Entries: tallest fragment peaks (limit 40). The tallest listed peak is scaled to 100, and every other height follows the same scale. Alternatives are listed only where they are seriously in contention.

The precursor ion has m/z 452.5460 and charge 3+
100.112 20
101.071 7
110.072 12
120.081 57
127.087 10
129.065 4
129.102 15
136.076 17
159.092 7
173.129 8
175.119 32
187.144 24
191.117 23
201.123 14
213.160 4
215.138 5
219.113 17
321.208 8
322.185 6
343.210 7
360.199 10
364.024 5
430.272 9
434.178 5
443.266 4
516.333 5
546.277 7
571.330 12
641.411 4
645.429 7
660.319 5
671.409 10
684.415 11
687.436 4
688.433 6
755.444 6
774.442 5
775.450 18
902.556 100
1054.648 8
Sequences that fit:
* QHDAPFNWGQR, 0.90
Mods: none; Elemental formula: C60H82N20O17; Calculated monoisotopic mass: 1354.6167 Da; Precursor error: -0.4 ppm; Share of listed intensity explained: 26%
Explained peaks: 175.119 -> y1 | 360.199 -> y3 | 546.277 -> y4 | 660.319 -> y5 | 434.178 -> b4-H2O | 101.071 -> a1 | 110.072 -> immonium H | 120.081 -> immonium F | 159.092 -> immonium W

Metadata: Organism(s): Pseudomonas aeruginosa BWHPSA046. Sample details: strain: PAO1; material: total cell lysate; extract: streptavidin enrichment of desthiobiotin-clicked proteins. The protease used was trypsin. The measurements were made on Q Exactive Plus. Note that fragments of known charge are reported as if singly charged.